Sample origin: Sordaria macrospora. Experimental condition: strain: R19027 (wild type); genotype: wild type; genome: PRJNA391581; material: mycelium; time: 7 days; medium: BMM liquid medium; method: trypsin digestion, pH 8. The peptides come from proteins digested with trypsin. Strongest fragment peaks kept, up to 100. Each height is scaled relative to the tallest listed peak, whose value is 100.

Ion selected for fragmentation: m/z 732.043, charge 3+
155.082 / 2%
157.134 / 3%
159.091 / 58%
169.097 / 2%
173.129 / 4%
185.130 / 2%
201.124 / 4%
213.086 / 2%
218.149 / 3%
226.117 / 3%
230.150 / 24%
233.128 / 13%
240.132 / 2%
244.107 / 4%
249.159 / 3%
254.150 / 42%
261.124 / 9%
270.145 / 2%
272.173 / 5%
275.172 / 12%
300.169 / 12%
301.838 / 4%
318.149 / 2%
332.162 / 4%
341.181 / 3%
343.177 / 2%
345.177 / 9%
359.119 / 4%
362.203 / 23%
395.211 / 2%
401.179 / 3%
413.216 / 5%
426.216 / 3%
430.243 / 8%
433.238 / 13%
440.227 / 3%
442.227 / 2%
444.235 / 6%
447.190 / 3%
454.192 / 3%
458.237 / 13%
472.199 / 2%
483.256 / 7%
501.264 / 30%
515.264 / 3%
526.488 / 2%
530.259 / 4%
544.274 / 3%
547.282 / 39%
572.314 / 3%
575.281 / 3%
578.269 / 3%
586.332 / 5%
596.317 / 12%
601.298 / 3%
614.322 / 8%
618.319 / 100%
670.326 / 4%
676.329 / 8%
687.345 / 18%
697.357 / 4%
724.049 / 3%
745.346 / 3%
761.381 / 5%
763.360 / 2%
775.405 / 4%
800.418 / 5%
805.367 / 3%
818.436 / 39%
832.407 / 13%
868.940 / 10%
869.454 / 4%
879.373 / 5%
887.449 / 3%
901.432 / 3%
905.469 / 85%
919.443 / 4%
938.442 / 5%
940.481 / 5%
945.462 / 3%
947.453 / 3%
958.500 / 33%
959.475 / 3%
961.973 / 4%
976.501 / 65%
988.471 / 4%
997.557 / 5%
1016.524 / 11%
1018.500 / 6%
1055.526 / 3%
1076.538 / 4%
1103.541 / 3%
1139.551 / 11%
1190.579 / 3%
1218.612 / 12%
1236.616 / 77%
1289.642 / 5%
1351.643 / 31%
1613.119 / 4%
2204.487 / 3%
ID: GTLWGVTKDPYASSLANASGAK
Probability correct: 0.99
Other candidates: none
Matched intensity: 79% | Cleavages seen: 16 of 21 | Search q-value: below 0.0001 | Source protein: NADPH--cytochrome P450 reductase (cprA, A0A8S9A135) | Precursor neutral mass: 2193.107 Da | Order taken from the database: G1-L3, T7-K8, S14-L15, A21-K22
Peak labels: {"internal LA-CO": 157.134, "imm. W": 159.091, "internal LA": 185.130, "y2-NH3": 201.124, "internal DP": 213.086, "y2": 218.149, "internal TK": 230.150, "internal PY-CO": 233.128, "internal WG": 244.107, "b3-H2O": 254.150, "internal PY": 261.124, "internal LW-CO": 272.173, "y3": 275.172, "internal LW": 300.169, "internal PYA": 332.162, "internal KDP": 341.181, "internal WGV": 343.177, "y4-NH3": 345.177, "y4": 362.203, "a4": 430.243, "y5": 433.238, "b4-H2O": 440.227, "internal TKDP": 442.227, "y10-H2O++": 444.235, "internal DPYA": 447.190, "b4": 458.237, "b5": 515.264, "y6-NH3": 530.259, "y6": 547.282, "a6": 586.332, "b6-H2O": 596.317, "y7-NH3": 601.298, "b6": 614.322, "y7": 618.319, "y14++": 676.329, "b7-H2O": 697.357, "y9-H2O": 800.418, "y9": 818.436, "y18++": 868.940, "y10-H2O": 887.449, "y10": 905.469, "b9-H2O": 940.481, "b9": 958.500, "y11-NH3": 959.475, "y19++": 961.973, "y11": 976.501, "y12": 1139.551, "b11": 1218.612, "y13": 1236.616, "b12": 1289.642, "y14": 1351.643}